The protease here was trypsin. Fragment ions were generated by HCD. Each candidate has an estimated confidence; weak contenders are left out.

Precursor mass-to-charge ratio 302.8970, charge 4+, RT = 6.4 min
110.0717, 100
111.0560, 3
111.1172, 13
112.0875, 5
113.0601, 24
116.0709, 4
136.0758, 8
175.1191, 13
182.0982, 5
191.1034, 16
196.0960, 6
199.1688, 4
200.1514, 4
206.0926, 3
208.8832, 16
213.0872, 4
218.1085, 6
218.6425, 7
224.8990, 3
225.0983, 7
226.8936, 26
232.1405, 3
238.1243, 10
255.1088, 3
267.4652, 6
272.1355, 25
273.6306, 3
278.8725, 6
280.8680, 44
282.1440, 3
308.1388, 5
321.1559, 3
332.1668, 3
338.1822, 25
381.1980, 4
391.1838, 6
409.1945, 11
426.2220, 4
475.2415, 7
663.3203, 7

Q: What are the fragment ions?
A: [(175.12, "y_1+ +R"), (338.18, "y_2+ +Y"), (475.24, "y_3+ +H"), (238.12, "y_3++"), (663.32, "y_5+ +ST"), (332.17, "y_5++"), (267.47, "y_6+++ +H"), (272.14, "b_2+ +RD"), (409.19, "b_3+ +H"), (273.63, "b_4++ +H"), (321.16, "y_2-NH3+"), (255.11, "b_2-NH3+"), (391.18, "b_3-H2O+"), (196.10, "b_3-H2O++"), (308.14, "b_5-H2O++"), (381.20, "a_3+"), (225.10, "internal HS"), (110.07, "imm(H)"), (112.09, "imm(R-NH3)"), (136.08, "imm(Y)")]

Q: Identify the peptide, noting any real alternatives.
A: RDHHSTHYR (prob. 0.99)

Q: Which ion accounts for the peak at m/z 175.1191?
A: m/z 175.1191 corresponds to y_1+, i.e. the last residue (R), charge 1+.